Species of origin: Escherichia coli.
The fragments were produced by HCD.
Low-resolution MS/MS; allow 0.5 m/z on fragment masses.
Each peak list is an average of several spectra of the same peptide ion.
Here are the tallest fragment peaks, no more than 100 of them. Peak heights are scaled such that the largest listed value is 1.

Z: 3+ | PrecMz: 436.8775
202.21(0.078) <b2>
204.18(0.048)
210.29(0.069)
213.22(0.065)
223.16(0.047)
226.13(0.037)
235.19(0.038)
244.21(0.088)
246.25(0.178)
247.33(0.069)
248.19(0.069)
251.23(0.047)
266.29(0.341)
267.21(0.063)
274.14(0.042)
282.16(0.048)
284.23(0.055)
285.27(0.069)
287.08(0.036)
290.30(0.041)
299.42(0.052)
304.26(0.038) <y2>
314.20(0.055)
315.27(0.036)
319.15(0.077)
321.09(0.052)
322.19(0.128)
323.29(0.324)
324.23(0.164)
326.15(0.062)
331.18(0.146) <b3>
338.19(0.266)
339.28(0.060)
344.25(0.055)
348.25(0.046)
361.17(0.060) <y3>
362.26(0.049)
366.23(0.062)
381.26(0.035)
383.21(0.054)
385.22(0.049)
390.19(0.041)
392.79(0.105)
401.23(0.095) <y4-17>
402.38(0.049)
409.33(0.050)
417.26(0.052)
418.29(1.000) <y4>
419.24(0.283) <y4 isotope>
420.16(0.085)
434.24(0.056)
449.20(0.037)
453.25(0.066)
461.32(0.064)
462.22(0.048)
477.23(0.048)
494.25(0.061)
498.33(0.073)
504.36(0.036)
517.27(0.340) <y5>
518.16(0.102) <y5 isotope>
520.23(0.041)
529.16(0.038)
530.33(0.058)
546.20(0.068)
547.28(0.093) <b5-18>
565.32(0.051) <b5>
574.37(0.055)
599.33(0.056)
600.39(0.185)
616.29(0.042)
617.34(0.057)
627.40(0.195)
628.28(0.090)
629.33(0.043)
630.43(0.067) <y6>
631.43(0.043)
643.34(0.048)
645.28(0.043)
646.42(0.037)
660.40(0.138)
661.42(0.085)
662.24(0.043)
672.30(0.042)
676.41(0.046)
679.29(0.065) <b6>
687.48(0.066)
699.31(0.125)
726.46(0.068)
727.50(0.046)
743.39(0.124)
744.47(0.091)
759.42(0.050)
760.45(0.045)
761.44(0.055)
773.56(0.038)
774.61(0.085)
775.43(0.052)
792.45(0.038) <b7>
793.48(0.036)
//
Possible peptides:
1) SNEYANLVGGER - near certain, 99%
PTMs: none
Monoisotopic mass: 1307.6106 Da
Cleavages seen: 8 of 11
Protein match: Phosphoenolpyruvate synthase (ppsA, P23538)
Protein positions: 584-595
Order not fixed by the main ion series: S1-N2, Y4-A5, E11-R12